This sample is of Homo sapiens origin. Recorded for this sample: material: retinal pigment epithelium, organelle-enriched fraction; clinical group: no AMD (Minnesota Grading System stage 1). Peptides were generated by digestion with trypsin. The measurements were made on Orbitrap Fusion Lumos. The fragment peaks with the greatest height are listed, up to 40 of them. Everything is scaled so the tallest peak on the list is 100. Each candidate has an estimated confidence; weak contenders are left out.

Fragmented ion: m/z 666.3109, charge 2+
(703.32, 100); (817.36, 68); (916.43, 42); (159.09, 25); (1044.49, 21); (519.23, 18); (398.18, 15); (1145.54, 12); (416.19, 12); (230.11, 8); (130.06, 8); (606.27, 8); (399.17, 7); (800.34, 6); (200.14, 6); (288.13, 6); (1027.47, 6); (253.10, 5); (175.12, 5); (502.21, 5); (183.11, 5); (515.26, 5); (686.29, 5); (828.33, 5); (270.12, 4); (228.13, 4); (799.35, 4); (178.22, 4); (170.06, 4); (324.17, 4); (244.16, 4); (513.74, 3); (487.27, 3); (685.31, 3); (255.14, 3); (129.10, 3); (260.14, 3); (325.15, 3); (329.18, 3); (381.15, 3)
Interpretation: WTQVNPSPSC(+57.02)R, very strong
PTMs: carbamidomethylation on C10 | Chemical formula: C56H86N18O18S | Precursor mass error: -1.2 ppm | Explained intensity: 88% | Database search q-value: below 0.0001 | From protein: Retinal-specific phospholipid-transporting ATPase ABCA4 (ABCA4, P78363) | Location: 1479-1489 | Protein's organism: Homo sapiens | Measured neutral mass: 1330.607 Da | Order taken from the database: P8-C10
Ion assignments:
* 175.12 = y1
* 519.23 = y4
* 606.27 = y5
* 703.32 = y6
* 817.36 = y7
* 916.43 = y8
* 1044.49 = y9
* 1145.54 = y10
* 288.13 = b2
* 416.19 = b3
* 515.26 = b4
* 502.21 = y4-NH3
* 685.31 = y6-H2O
* 686.29 = y6-NH3
* 799.35 = y7-H2O
* 800.34 = y7-NH3
* 513.74 = y9-H2O^2
* 270.12 = b2-H2O
* 398.18 = b3-H2O
* 399.17 = b3-NH3
* 260.14 = a2
* 487.27 = a4
* 200.14 = QV-CO internal
* 228.13 = QV internal
* 230.11 = TQ internal
* 329.18 = TQV internal
* 159.09 = Imm-W